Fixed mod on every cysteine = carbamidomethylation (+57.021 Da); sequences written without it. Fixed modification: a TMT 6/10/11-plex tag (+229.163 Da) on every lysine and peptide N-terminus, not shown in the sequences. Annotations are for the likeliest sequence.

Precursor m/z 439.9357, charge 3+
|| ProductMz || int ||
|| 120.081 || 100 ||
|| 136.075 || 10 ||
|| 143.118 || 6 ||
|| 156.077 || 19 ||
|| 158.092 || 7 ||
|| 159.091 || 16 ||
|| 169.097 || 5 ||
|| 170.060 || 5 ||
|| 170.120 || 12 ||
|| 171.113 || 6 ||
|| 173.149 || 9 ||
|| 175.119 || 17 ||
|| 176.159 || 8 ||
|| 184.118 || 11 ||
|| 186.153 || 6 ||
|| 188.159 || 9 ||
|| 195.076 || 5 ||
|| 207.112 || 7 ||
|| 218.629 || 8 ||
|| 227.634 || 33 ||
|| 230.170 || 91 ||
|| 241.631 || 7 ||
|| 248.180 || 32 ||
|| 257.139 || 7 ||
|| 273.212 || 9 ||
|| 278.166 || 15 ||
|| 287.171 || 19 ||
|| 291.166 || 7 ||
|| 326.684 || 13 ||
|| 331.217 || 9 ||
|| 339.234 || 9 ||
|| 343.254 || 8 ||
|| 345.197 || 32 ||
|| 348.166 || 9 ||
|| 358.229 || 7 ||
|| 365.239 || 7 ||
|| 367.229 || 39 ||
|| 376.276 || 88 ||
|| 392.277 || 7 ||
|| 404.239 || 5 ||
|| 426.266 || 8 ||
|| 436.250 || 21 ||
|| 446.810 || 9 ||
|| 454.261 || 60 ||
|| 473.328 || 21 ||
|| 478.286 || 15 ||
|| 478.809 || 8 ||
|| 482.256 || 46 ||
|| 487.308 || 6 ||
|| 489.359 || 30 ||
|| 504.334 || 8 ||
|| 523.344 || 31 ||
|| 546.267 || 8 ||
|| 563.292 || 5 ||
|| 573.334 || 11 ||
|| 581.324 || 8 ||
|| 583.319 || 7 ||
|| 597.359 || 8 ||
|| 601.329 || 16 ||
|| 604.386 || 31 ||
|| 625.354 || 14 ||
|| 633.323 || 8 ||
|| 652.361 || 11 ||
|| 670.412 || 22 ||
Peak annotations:
376.276 y1
489.359 y2
604.386 y3
367.229 b1
184.118 b1++
454.261 b2
227.634 b2++
601.329 b3
436.250 b2-H2O
218.629 b2-H2O++
583.319 b3-H2O
339.234 a1
426.266 a2
573.334 a3
120.081 F immonium
230.170 tag ion
Candidate: HSFIDLK (probable, 85%); or HSFLDLK (outside chance, 10%)
Monoisotopic mass: 1316.7858 Da
Error: -0.4 ppm
Backbone bonds with an ion: 6 of 6
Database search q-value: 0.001
Precursor neutral mass: 1316.785 Da

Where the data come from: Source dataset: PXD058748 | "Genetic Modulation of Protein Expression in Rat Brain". Source species: Rattus norvegicus. Recorded for this sample: material: whole brain. The proteins underwent trypsin digestion. Fragmentation was carried out by HCD, with Orbitrap Fusion as the instrument.